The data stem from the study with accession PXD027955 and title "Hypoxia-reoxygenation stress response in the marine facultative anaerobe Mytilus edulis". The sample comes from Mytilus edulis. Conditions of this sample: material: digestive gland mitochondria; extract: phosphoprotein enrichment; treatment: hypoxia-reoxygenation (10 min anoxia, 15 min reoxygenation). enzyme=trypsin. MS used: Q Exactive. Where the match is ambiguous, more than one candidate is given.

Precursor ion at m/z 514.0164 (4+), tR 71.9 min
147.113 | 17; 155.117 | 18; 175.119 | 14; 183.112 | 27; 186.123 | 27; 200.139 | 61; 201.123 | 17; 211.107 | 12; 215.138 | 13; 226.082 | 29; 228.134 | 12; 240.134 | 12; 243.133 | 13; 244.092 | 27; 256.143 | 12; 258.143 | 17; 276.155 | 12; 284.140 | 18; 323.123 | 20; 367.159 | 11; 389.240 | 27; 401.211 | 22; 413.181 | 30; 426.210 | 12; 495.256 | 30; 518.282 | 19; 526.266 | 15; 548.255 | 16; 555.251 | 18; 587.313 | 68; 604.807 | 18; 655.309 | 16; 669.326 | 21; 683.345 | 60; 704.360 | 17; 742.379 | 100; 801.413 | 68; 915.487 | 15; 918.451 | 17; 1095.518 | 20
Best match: NLENVPGRDEKPWELEK (prob. 99%)
Formula: C90H141N25O30; Theoretical neutral mass: 2052.0276 Da; Precursor mass error: +4.3 ppm; Explained intensity: 68%; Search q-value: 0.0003; Protein match: NDUFB6 (MEDL_17043, A0A8S3R5L2); Position in protein: 5-21; Measured neutral mass: 2052.036 Da; Residues the ladder does not order: N1-L2, E3-V5, P6-K11
Fragment assignments: y_1 at 147.113; a_2 at 200.139; b_2-NH3 at 211.107; internal LE-CO at 215.138; internal EN-H2O at 226.082; b_2 at 228.134; internal LE at 243.133; internal EN at 244.092; internal PW-CO at 256.143; y_2-H2O at 258.143; y_2 at 276.155; internal PW at 284.140; y_3 at 389.240; y_6²⁺ at 401.211; internal PWE at 413.181; internal PGRD at 426.210; y_12³⁺ at 495.256; y_4 at 518.282; internal PWEL at 526.266; internal PGRDE at 555.251; internal PWELE at 655.309; internal PGRDEK at 683.345; y_5 at 704.360; y_12²⁺ at 742.379; y_6 at 801.413